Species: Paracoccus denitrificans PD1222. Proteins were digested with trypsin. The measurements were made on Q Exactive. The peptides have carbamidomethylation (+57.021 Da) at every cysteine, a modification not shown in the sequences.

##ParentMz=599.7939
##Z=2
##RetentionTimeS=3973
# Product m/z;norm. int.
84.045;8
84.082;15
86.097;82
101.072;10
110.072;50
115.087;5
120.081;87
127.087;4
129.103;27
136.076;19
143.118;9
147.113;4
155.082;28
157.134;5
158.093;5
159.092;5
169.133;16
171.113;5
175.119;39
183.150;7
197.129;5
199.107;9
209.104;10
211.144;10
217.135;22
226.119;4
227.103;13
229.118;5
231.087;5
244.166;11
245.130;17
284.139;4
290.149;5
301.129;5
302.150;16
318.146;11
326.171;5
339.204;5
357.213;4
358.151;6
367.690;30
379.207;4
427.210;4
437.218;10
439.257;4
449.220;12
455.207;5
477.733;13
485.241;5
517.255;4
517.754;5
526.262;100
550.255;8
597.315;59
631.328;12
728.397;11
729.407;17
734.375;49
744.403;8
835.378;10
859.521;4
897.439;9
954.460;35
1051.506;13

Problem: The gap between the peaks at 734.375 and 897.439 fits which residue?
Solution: Observed difference: 163.064. Matching residue: tyrosine (Y). Residue mass: 163.063.

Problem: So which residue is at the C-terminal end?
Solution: It is arginine (R).

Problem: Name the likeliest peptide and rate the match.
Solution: FPGYHAFFGR
P(correct): 99%

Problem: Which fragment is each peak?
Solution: 110.072: imm H | 120.081: imm F | 127.087: internal PG-CO | 136.076: imm Y | 155.082: internal PG | 158.093: y1-NH3 | 175.119: y1 | 209.104: internal HA | 217.135: a2 | 245.130: b2 | 284.139: b3-H2O | 301.129: internal YH | 302.150: b3 | 318.146: internal PGY | 358.151: internal GYH | 367.690: y6 2+ | 379.207: y3 | 449.220: y7 2+ | 455.207: internal PGYH | 477.733: y8 2+ | 526.262: y9 2+ | 597.315: y5 | 734.375: y6 | 897.439: y7 | 954.460: y8 | 1051.506: y9

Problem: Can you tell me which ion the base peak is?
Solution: m/z 526.262 corresponds to y9 2+, i.e. the last 9 residues (PGYHAFFGR), charge 2+.

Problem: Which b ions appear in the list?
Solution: b2 and b3.

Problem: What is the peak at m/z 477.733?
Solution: The annotation at m/z 477.733 is y8 2+, which stands for the last 8 residues (GYHAFFGR), charge 2+.